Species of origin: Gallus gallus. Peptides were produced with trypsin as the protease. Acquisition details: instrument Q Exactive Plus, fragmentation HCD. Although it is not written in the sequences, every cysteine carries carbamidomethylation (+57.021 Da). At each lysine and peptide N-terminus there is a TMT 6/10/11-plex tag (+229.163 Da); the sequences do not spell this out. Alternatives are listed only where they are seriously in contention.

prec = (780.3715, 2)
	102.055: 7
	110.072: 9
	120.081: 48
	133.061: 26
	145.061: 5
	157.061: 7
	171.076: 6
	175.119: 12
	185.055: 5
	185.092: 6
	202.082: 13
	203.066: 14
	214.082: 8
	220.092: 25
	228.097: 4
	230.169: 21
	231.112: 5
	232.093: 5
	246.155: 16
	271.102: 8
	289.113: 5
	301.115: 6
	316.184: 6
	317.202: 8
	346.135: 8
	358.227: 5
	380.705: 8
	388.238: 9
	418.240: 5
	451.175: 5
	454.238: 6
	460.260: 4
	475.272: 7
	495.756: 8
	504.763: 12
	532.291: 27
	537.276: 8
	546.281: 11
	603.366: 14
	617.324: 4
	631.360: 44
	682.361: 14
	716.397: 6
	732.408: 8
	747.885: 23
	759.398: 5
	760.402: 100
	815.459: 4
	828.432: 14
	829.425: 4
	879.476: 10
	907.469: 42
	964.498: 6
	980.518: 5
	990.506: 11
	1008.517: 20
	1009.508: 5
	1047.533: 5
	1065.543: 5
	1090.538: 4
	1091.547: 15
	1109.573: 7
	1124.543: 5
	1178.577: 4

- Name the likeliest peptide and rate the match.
  SASGVEFTTSGSSN
ID confidence: very high, 99%
Other possibilities: none

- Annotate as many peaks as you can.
  102.055 imm E
120.081 imm F
133.061 y1
145.061 SG internal
202.082 y2-18
203.066 y2-17
214.082 SGS-18 internal
220.092 y2
230.169 intact tag
232.093 SGS internal
289.113 y3-18
317.202 b1
346.135 y4-18
388.238 b2
451.175 y5
475.272 b3
532.291 b4
603.366 a5
631.360 b5
732.408 a6
760.402 b6
879.476 a7
907.469 b7
980.518 a8
990.506 b8-18
1008.517 b8
1091.547 b9-18
1109.573 b9
1178.577 b10-18

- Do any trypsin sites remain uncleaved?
  Count: 0.